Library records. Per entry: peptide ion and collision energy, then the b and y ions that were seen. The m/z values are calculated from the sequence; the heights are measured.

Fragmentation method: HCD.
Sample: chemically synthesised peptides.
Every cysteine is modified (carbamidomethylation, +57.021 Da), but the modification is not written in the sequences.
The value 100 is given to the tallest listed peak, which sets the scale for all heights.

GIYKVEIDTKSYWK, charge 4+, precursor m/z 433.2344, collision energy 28
147.113,16.0 = y(1)
171.113,14.0 = b(2)
333.192,9.0 = y(2)
356.195,5.0 = y(5) 2+
406.719,79.0 = y(6) 2+
462.271,1.0 = b(4)
464.232,10.0 = y(7) 2+
466.254,11.0 = y(11) 3+
466.582,8.0 = b(12) 3+
496.255,5.0 = y(3)
520.608,100.0 = y(12) 3+
520.774,18.0 = y(8) 2+
561.340,3.0 = b(5)
583.287,33.0 = y(4)
585.295,19.0 = y(9) 2+
634.830,69.0 = y(10) 2+
690.382,6.0 = b(6)
698.877,23.0 = y(11) 2+
699.369,14.0 = b(12) 2+
711.382,6.0 = y(5)
812.430,6.0 = y(6)
927.457,11.0 = y(7)
1040.541,8.0 = y(8)
1169.584,2.0 = y(9)

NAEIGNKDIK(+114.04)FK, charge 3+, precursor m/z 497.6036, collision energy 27
147.113,8.0 = y(1)
186.087,32.0 = b(2)
294.181,17.0 = y(2)
315.130,16.0 = b(3)
325.205,1.0 = y(4) 2+
382.719,1.0 = y(5) 2+
421.704,1.0 = b(8) 2+
428.214,1.0 = b(4)
446.766,5.0 = y(6) 2+
503.788,9.0 = y(7) 2+
532.298,77.0 = y(8) 2+
536.319,20.0 = y(3)
588.840,96.0 = y(9) 2+
649.403,11.0 = y(4)
653.362,100.0 = y(10) 2+
672.849,1.0 = b(11) 2+
688.880,53.0 = y(11) 2+
764.430,15.0 = y(5)
842.400,2.0 = b(8)
892.525,3.0 = y(6)
1006.568,1.0 = y(7)
1063.589,4.0 = y(8)

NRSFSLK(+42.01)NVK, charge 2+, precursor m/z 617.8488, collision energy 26
147.113,59.0 = y(1)
246.181,34.0 = y(2)
271.151,20.0 = b(2)
358.183,3.0 = b(3)
360.224,44.0 = y(3)
438.240,53.0 = b(7) 2+
495.262,69.0 = b(8) 2+
505.252,21.0 = b(4)
530.330,22.0 = y(4)
544.796,66.0 = b(9) 2+
592.284,20.0 = b(5)
643.414,5.0 = y(5)
705.368,50.0 = b(6)
730.446,12.0 = y(6)
875.473,83.0 = b(7)
877.514,6.0 = y(7)
964.546,27.0 = y(8)
989.516,100.0 = b(8)
1088.585,87.0 = b(9)

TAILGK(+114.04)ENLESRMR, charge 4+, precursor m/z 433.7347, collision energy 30
173.092,24.0 = b(2)
175.119,5.0 = y(1)
275.150,8.0 = y(4) 2+
286.176,7.0 = b(3)
306.159,2.0 = y(2)
339.671,2.0 = y(5) 2+
396.213,4.0 = y(6) 2+
426.219,12.0 = y(9) 3+
445.226,10.0 = y(10) 3+
453.235,16.0 = y(7) 2+
482.921,17.0 = y(11) 3+
517.756,42.0 = y(8) 2+
520.616,2.0 = y(12) 3+
549.293,3.0 = y(4)
638.825,31.0 = y(9) 2+
667.336,100.0 = y(10) 2+
723.878,55.0 = y(11) 2+

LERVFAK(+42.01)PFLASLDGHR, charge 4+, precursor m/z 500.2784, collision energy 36
156.593,2.0 = y(2) 2+
175.119,31.0 = y(1)
185.103,2.0 = y(3) 2+
242.617,3.0 = y(4) 2+
243.134,6.0 = b(2)
299.159,4.0 = y(5) 2+
312.178,5.0 = y(2)
342.675,8.0 = y(6) 2+
369.199,100.0 = y(3)
371.533,4.0 = y(10) 3+
378.193,4.0 = y(7) 2+
399.235,16.0 = b(3)
434.735,5.0 = y(8) 2+
443.761,8.0 = b(7) 2+
484.226,45.0 = y(4)
498.303,4.0 = b(4)
508.270,2.0 = y(9) 2+
556.796,20.0 = y(10) 2+
597.310,21.0 = y(5)
645.372,15.0 = b(5)
684.342,70.0 = y(6)
716.409,35.0 = b(6)
755.379,92.0 = y(7)
868.464,78.0 = y(8)
886.515,51.0 = b(7)
1015.532,32.0 = y(9)
1112.585,4.0 = y(10)
1130.636,3.0 = b(9)

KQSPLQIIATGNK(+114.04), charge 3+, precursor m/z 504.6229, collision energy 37
221.126,2.0 = b(4) 2+
257.161,7.0 = b(2)
261.156,75.0 = y(1)
277.668,10.0 = b(5) 2+
341.698,15.0 = b(6) 2+
344.193,19.0 = b(3)
375.199,36.0 = y(2)
398.240,7.0 = b(7) 2+
432.220,34.0 = y(3)
441.246,34.0 = b(4)
533.268,39.0 = y(4)
536.311,10.0 = y(9) 2+
554.330,76.0 = b(5)
604.305,40.0 = y(5)
682.388,100.0 = b(6)
717.389,13.0 = y(6)
795.472,58.0 = b(7)
830.473,4.0 = y(7)

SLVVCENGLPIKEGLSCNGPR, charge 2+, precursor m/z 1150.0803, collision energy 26
300.192,16.7 = b(3)
860.404,33.3 = y(8)
1000.488,16.7 = y(18) 2+
1327.679,100.0 = y(12)

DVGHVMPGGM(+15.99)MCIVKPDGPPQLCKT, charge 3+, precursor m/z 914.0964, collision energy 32
215.103,3.0 = b(2)
248.160,21.0 = y(2)
408.191,25.0 = y(3)
409.183,100.0 = b(4)
425.697,5.0 = b(9) 2+
499.215,18.0 = b(10) 2+
508.251,85.0 = b(5)
521.275,9.0 = y(4)
556.774,3.0 = y(10) 2+
564.735,3.0 = b(11) 2+
620.821,8.0 = y(11) 2+
639.292,60.0 = b(6)
644.751,6.0 = b(12) 2+
670.356,1.0 = y(12) 2+
701.293,3.0 = b(13) 2+
736.345,3.0 = b(7)
746.387,8.0 = y(6)
750.827,2.0 = b(14) 2+
793.366,3.0 = b(8)
843.439,14.0 = y(7)
850.388,8.0 = b(9)
872.433,2.0 = y(15) 2+
900.461,34.0 = y(8)
949.425,6.0 = b(18) 2+
997.423,8.0 = b(10)
1015.488,4.0 = y(9)
1051.499,24.0 = y(19) 2+
1110.507,4.0 = b(21) 2+
1112.541,45.0 = y(10)
1117.019,9.0 = y(20) 2+
1128.464,4.0 = b(11)
1166.553,3.0 = y(21) 2+
1167.049,3.0 = b(22) 2+
1240.635,12.0 = y(11)
1288.494,3.0 = b(12)
1339.704,5.0 = y(12)
1401.578,3.0 = b(13)
1500.647,2.0 = b(14)

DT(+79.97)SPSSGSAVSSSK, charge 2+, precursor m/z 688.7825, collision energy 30
147.113,2.0 = y(1)
234.145,4.0 = y(2)
297.048,3.0 = b(2)
321.177,4.0 = y(3)
408.209,21.0 = y(4)
497.246,60.0 = y(11) 2+
507.277,6.0 = y(5)
540.762,9.0 = y(12) 2+
578.314,6.0 = y(6)
665.346,7.0 = y(7)
722.368,25.0 = y(8)
809.400,22.0 = y(9)
896.432,27.0 = y(10)
993.485,100.0 = y(11)
1080.517,7.0 = y(12)